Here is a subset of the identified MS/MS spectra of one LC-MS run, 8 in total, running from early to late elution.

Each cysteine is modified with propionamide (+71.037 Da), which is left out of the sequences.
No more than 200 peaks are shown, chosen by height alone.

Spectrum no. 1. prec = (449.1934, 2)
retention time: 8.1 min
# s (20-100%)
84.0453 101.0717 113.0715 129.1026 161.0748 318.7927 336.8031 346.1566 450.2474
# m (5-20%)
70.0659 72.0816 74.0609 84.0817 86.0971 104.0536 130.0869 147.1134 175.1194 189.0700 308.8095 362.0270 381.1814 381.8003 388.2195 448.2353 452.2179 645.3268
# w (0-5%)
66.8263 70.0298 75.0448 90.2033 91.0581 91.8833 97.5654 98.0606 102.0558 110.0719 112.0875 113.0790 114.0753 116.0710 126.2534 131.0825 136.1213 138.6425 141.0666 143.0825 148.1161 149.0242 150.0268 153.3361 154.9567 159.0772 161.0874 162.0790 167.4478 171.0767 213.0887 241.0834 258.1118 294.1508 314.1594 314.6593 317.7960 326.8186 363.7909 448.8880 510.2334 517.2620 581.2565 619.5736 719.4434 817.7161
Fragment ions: 147.1134: y1+, 294.1508: y2+, 381.1814: y3+, 452.2179: y4+, 581.2565: y5+, 189.0700: b2+, 129.1026: y1-H2O+, 130.0869: y1-NH3+, 388.2195: y4-CH4SO+, 517.2620: y5-CH4SO+, 645.3268: y6-CH4SO+, 346.1566: y6-H2O++, 161.0748: a2+, 84.0453: immonium E-H2O, 84.0817: immonium K-NH3, 101.0717: immonium Q, 102.0558: immonium E, 104.0536: immonium M, 148.1161: y1+ iso1, 162.0790: a2+ iso1
Putative IDs:
1. GMQEASM[Oxidation]K [almost certain]

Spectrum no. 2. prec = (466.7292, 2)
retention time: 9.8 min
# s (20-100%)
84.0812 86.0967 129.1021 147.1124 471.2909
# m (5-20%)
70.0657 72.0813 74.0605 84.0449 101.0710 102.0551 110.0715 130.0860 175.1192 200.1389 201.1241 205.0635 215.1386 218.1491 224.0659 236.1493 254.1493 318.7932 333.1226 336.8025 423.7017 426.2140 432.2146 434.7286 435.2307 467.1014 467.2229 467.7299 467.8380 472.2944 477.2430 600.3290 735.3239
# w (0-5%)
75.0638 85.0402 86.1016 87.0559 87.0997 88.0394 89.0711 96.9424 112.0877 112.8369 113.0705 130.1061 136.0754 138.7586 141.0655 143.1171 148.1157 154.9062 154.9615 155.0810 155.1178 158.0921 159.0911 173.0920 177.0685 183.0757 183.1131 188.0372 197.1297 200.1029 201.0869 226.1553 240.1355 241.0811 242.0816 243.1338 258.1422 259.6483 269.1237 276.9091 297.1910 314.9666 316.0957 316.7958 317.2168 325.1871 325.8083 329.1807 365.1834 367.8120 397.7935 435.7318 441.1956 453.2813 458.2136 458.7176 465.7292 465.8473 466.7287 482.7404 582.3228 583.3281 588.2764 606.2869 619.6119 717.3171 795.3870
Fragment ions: 147.1124: y1+, 218.1491: y2+, 317.2168: y3+, 471.2909: y5+, 236.1493: y5++, 600.3290: y6+, 205.0635: b2+, 333.1226: b3+, 129.1021: y1-H2O+, 130.0860: y1-NH3+, 200.1389: y2-H2O+, 201.1241: y2-NH3+, 582.3228: y6-H2O+, 141.0655: b2-CH4SO+, 269.1237: b3-CH4SO+, 316.0957: b3-NH3+, 177.0685: a2+, 434.7286: precursor-CH4SO++, 458.2136: precursor-NH3++, 466.7287: precursor++, 254.1493: PGV internal, 325.1871: PGVA internal, 70.0657: immonium P, 72.0813: immonium V, 84.0449: immonium E-H2O, 84.0812: immonium K-NH3, 101.0710: immonium Q, 102.0551: immonium E, 130.1061: y1-H2O+ iso1, 148.1157: y1+ iso1, 435.2307: precursor-CH4SO++ iso1, 435.7318: precursor-CH4SO++ iso2, 458.7176: precursor-NH3++ iso1, 472.2944: y5+ iso1, 583.3281: y6-H2O+ iso1
Putative IDs:
1. M[Oxidation]GQEPGVAK [almost certain]

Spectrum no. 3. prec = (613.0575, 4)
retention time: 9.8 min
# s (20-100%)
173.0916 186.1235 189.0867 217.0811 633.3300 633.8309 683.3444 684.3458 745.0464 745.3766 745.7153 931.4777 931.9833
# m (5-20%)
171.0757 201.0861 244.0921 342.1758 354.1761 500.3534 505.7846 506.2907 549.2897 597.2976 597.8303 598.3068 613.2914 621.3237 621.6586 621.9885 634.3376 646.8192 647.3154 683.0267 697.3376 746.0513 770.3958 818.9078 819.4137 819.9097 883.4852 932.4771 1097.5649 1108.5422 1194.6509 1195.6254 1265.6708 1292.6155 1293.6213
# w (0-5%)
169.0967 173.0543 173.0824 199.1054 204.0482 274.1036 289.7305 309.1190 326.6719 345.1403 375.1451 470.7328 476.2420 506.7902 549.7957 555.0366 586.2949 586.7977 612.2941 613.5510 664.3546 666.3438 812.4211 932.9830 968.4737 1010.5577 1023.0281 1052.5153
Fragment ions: 586.2949: y5+, 683.3444: y6+, 342.1758: y6++, 1097.5649: y10+, 549.2897: y10++, 1265.6708: y12+, 633.3300: y12++, 818.9078: y16++, 931.4777: y18++, 621.3237: y18+++, 683.0267: y20+++, 745.0464: y22+++, 217.0811: b2+, 274.1036: b3+, 1108.5422: y22-NH3++, 189.0867: a2+, 169.0967: PA internal, 186.1235: GK internal, 244.0921: GEG internal, 597.2976: PQGEGK internal, 549.7957: y10++ iso1, 621.6586: y18+++ iso1, 621.9885: y18+++ iso2, 633.8309: y12++ iso1, 634.3376: y12++ iso2, 684.3458: y6+ iso1, 745.3766: y22+++ iso1, 745.7153: y22+++ iso2, 746.0513: y22+++ iso3, 819.4137: y16++ iso1, 819.9097: y16++ iso2, 931.9833: y18++ iso1, 932.4771: y18++ iso2, 932.9830: y18++ iso3
Putative IDs:
1. SEGEGKPQGEGKPASQAKPEGQPR [highly likely]

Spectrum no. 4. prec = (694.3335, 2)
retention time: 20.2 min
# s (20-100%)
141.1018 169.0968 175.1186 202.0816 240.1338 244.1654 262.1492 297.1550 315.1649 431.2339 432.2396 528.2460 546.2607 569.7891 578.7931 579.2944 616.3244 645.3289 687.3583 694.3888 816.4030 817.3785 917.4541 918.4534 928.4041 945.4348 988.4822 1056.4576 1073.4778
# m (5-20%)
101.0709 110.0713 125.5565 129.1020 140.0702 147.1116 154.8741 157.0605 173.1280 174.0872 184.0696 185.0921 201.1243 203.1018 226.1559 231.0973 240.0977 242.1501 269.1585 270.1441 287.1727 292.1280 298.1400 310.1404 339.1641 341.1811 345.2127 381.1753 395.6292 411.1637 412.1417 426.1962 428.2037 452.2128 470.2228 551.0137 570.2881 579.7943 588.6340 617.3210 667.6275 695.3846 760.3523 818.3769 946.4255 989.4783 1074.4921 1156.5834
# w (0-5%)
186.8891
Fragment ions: 175.1186: y1+, 431.2339: y4+, 546.2607: y5+, 645.3289: y6+, 760.3523: y7+, 817.3785: y8+, 945.4348: y9+, 202.0816: b2+, 315.1649: b3+, 528.2460: y5-H2O+, 928.4041: y9-NH3+, 1056.4576: y10-NH3+, 184.0696: b2-H2O+, 297.1550: b3-H2O+, 298.1400: b3-NH3+, 426.1962: b4-NH3+, 174.0872: a2+, 287.1727: a3+, 173.1280: SL-CO internal, 201.1243: SL internal, 242.1501: LQ internal, 101.0709: immonium Q, 432.2396: y4+ iso1, 818.3769: y8+ iso1
Putative IDs:
1. NSLQQGDVDGAQR [almost certain]
Likely also present: ETPAATEAPSSTPK [z=2] - 147.1116: y1+, 231.0973: b2+, 244.1654: y2+, 345.2127: y3+, 470.2228: b5+, 616.3244: y6+, 816.4030: y8+, 917.4541: y9+, 1156.5834: y12+

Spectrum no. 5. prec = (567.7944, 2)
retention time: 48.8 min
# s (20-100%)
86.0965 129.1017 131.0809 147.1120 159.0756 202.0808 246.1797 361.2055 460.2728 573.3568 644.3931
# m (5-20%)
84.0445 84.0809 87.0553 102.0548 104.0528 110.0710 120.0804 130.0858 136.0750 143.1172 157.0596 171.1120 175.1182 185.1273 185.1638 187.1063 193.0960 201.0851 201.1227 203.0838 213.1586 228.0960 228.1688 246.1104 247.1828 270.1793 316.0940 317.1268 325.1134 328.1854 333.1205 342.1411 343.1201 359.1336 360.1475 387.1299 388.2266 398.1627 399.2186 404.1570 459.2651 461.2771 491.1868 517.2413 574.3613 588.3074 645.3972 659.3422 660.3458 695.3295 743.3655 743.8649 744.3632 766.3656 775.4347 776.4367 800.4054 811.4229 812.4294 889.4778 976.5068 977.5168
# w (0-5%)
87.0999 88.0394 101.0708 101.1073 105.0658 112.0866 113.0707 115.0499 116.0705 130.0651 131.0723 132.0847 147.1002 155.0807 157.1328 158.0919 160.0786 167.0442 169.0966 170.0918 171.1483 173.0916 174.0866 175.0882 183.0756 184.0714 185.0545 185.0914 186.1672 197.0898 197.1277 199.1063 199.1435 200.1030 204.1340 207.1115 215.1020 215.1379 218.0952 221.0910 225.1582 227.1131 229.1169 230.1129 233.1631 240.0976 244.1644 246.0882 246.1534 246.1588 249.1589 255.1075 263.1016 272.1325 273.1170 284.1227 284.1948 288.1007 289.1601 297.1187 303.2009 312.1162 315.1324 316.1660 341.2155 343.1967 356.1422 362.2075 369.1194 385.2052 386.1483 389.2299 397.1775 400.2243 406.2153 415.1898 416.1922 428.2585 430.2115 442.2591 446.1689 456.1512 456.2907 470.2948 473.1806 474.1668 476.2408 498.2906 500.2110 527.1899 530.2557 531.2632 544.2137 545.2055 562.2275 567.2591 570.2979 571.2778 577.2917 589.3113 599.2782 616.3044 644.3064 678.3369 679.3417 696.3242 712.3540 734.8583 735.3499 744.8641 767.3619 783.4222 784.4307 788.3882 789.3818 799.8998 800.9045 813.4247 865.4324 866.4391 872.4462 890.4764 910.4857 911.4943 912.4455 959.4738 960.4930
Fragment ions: 147.1120: y1+, 246.1797: y2+, 361.2055: y3+, 460.2728: y4+, 573.3568: y5+, 644.3931: y6+, 775.4347: y7+, 889.4778: y8+, 976.5068: y9+, 159.0756: b2+, 246.1104: b3+, 360.1475: b4+, 491.1868: b5+, 562.2275: b6+, 129.1017: y1-H2O+, 130.0858: y1-NH3+, 228.1688: y2-H2O+, 343.1967: y3-H2O+, 442.2591: y4-H2O+, 872.4462: y8-NH3+, 959.4738: y9-NH3+, 228.0960: b3-H2O+, 342.1411: b4-H2O+, 343.1201: b4-NH3+, 473.1806: b5-H2O+, 474.1668: b5-NH3+, 544.2137: b6-H2O+, 131.0809: a2+, 157.1328: AI-CO internal, 174.0866: SN-CO internal, 175.0882: MA-CO internal, 184.0714: SN-H2O internal, 185.1273: AI internal, 185.1638: IV-CO internal, 187.1063: VD-CO internal, 202.0808: SN internal, 203.0838: MA internal, 213.1586: IV internal, 215.1020: VD internal, 218.0952: NM-CO internal, 246.0882: NM internal, 255.1075: ASN-H2O internal, 273.1170: ASN internal, 284.1948: AIV internal, 316.1660: MAI internal, 317.1268: NMA internal, 328.1854: IVD internal, 333.1205: SNM internal, 399.2186: AIVD internal, 404.1570: ASNM internal, 430.2115: NMAI internal, 84.0809: immonium K-NH3, 86.0965: immonium L/I, 87.0553: immonium N, 88.0394: immonium D, 101.1073: immonium K, 104.0528: immonium M, 87.0999: immonium L/I iso1, 132.0847: a2+ iso1, 160.0786: b2+ iso1, 186.1672: IV-CO internal iso1, 247.1828: y2+ iso1, 362.2075: y3+ iso1, 400.2243: AIVD internal iso1, 461.2771: y4+ iso1, 574.3613: y5+ iso1, 645.3972: y6+ iso1, 776.4367: y7+ iso1, 890.4764: y8+ iso1, 977.5168: y9+ iso1
Putative IDs:
1. SASNMAIVDVK [almost certain]

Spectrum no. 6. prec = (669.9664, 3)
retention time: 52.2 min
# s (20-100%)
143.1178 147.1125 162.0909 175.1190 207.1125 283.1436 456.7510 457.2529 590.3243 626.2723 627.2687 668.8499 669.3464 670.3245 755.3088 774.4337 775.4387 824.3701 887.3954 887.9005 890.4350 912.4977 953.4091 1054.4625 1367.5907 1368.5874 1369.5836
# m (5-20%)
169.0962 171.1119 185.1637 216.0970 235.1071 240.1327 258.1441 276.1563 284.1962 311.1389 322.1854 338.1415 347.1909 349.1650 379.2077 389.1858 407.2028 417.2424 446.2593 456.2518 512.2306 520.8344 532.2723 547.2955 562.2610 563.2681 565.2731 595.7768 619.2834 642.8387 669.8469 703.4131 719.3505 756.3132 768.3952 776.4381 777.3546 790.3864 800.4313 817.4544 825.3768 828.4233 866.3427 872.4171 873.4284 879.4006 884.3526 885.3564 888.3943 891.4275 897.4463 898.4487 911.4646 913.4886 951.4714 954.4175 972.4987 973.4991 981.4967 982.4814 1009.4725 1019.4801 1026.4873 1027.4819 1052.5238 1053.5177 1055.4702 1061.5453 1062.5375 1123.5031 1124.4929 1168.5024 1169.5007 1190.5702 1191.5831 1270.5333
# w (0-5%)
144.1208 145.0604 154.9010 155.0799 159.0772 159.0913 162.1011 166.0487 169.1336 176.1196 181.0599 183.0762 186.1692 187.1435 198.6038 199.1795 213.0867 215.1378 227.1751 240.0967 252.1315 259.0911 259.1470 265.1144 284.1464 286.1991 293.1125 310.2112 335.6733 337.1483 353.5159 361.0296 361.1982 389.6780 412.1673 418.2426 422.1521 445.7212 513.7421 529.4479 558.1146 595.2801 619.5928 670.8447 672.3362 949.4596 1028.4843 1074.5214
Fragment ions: 175.1190: y1+, 349.1650: y2+, 512.2306: y3+, 626.2723: y4+, 755.3088: y5+, 884.3526: y6+, 1054.4625: y8+, 1270.5333: y10+, 1367.5907: y11+, 887.3954: y15++, 235.1071: b2+, 866.3427: y6-H2O+, 207.1125: a2+, 407.2028: PATH internal, 756.3132: y5+ iso1, 885.3564: y6+ iso1, 887.9005: y15++ iso1, 888.3943: y15++ iso2, 1055.4702: y8+ iso1, 1368.5874: y11+ iso1, 1369.5836: y11+ iso2
Putative IDs:
1. FSPATHPSEGLEENYCR [almost certain]
Likely also present: GISQEQMNEFR [z=2] - 171.1119: b2+, 258.1441: b3+, 322.1854: y2+, 565.2731: y4+, 824.3701: y6+, 953.4091: y7+, 1168.5024: y9+

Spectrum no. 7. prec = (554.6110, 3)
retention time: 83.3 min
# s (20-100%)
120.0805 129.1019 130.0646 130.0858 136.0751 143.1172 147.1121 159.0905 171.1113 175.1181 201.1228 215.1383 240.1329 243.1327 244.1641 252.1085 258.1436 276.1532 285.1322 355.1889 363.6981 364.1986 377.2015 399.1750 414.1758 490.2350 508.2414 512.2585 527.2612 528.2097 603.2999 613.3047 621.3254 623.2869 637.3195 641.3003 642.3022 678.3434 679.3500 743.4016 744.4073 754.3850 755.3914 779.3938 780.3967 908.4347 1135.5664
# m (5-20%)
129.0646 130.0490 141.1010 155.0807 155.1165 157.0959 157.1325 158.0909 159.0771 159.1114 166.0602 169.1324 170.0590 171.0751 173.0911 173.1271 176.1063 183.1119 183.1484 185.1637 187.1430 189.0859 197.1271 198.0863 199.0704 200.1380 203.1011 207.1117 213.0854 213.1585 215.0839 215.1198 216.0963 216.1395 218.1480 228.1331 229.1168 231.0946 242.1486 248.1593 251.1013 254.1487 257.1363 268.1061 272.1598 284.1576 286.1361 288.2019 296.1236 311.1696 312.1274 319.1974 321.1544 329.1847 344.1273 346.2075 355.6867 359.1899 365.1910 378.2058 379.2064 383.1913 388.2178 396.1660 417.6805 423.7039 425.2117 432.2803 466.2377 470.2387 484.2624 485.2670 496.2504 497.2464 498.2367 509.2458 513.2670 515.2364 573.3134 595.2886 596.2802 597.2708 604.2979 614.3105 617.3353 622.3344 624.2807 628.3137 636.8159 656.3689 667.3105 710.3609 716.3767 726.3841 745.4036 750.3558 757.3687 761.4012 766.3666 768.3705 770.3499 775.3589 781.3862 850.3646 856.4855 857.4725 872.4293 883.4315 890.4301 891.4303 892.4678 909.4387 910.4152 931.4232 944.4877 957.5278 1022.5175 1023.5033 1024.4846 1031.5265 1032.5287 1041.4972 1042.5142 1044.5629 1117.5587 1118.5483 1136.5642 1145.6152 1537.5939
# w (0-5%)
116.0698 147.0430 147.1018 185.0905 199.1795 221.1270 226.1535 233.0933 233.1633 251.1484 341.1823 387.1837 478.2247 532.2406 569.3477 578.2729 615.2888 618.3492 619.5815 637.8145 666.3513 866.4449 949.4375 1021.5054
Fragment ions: 147.1121: y1+, 276.1532: y2+, 377.2015: y3+, 508.2414: y4+, 621.3254: y5+, 311.1696: y5++, 678.3434: y6+, 779.3938: y7+, 908.4347: y8+, 1135.5664: y10+, 636.8159: y11++, 243.1327: b2+, 527.2612: b4+, 641.3003: b5+, 321.1544: b5++, 754.3850: b6+, 883.4315: b7+, 1041.4972: b9+, 129.1019: y1-H2O+, 130.0858: y1-NH3+, 258.1436: y2-H2O+, 359.1899: y3-H2O+, 490.2350: y4-H2O+, 890.4301: y8-H2O+, 1117.5587: y10-H2O+, 623.2869: b5-H2O+, 624.2807: b5-NH3+, 215.1383: a2+, 613.3047: a5+, 143.1172: GI-CO internal, 159.0771: TG internal, 171.1113: GI internal, 200.1380: NI-CO internal, 203.1011: ET-CO internal, 213.0854: ET-H2O internal, 215.0839: MT-H2O internal, 228.1331: NI internal, 231.0946: ET internal, 233.0933: MT internal, 252.1085: HN internal, 254.1487: TGI-H2O internal, 257.1363: FH-CO internal, 272.1598: TGI internal, 285.1322: FH internal, 365.1910: HNI internal, 396.1660: EFH-H2O internal, 399.1750: FHN internal, 414.1758: EFH internal, 512.2585: FHNI internal, 120.0805: immonium F, 216.1395: a2+ iso1, 286.1361: FH internal iso1, 378.2058: y3+ iso1, 509.2458: y4+ iso1, 513.2670: FHNI internal iso1, 614.3105: a5+ iso1, 622.3344: y5+ iso1, 637.3195: y11++ iso1, 642.3022: b5+ iso1, 679.3500: y6+ iso1, 755.3914: b6+ iso1, 780.3967: y7+ iso1, 891.4303: y8-H2O+ iso1, 909.4387: y8+ iso1, 1136.5642: y10+ iso1
Putative IDs:
1. LEFHNIETGIMTEK [almost certain]
Likely also present: QSIWTSTISSHLATK [z=3] - 216.0963: b2+, 248.1593: y2+, 319.1974: y3+, 432.2803: y4+, 656.3689: y6+, 743.4016: y7+, 856.4855: y8+, 957.5278: y9+, 1044.5629: y10+, 1145.6152: y11+

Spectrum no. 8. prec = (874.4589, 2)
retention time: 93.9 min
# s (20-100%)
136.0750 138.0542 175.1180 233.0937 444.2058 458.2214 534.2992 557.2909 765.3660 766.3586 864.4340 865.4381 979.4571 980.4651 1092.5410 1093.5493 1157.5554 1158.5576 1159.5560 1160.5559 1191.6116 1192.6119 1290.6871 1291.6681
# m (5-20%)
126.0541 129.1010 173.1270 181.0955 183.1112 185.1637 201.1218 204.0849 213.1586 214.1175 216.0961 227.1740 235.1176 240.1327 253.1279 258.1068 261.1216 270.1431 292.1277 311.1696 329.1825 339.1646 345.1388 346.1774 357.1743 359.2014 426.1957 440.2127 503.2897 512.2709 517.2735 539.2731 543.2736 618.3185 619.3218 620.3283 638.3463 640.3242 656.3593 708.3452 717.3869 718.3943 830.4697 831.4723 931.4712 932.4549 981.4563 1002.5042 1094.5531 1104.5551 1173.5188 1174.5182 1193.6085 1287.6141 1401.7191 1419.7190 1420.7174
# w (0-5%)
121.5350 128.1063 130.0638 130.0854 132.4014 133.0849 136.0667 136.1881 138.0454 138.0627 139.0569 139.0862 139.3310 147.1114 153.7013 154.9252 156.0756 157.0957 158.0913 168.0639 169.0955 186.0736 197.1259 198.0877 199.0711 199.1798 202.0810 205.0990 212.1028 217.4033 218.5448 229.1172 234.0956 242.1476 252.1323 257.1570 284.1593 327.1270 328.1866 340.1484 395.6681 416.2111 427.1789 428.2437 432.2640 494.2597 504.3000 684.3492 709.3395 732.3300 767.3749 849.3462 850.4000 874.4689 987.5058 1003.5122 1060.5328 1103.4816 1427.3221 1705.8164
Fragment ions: 175.1180: y1+, 534.2992: y4+, 708.3452: y5+, 765.3660: y6+, 864.4340: y7+, 979.4571: y8+, 1092.5410: y9+, 1191.6116: y10+, 1290.6871: y11+, 1419.7190: y12+, 201.1218: b2+, 329.1825: b3+, 458.2214: b4+, 557.2909: b5+, 656.3593: b6+, 158.0913: y1-NH3+, 257.1570: y2-NH3+, 517.2735: y4-NH3+, 1401.7191: y12-H2O+, 183.1112: b2-H2O+, 311.1696: b3-H2O+, 440.2127: b4-H2O+, 539.2731: b5-H2O+, 638.3463: b6-H2O+, 173.1270: a2+, 129.1010: VG-CO internal, 157.0957: VG internal, 185.1637: VL-CO internal, 198.0877: SQ-H2O internal, 213.1586: VL internal, 216.0961: SQ internal, 229.1172: EV internal, 258.1068: QE internal, 261.1216: PY internal, 327.1270: SQE-H2O internal, 328.1866: EVV internal, 339.1646: QEV-H2O internal, 345.1388: SQE internal, 357.1743: QEV internal, 444.2058: SQEV internal, 136.0750: immonium Y, 865.4381: y7+ iso1, 980.4651: y8+ iso1, 1093.5493: y9+ iso1, 1094.5531: y9+ iso2, 1192.6119: y10+ iso1, 1193.6085: y10+ iso2, 1420.7174: y12+ iso1
Putative IDs:
1. LSQEVVLDVGCPYVR [almost certain]

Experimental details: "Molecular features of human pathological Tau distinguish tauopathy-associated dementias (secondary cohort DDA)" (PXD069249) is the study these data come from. Material from Homo sapiens was analysed. Sample details: material: brain tissue, Brodmann area 39; extract: sarkosyl-insoluble fraction; clinical group: corticobasal degeneration. Digestion: trypsin. MS2 spectra: HCD, acquired on Q Exactive HF.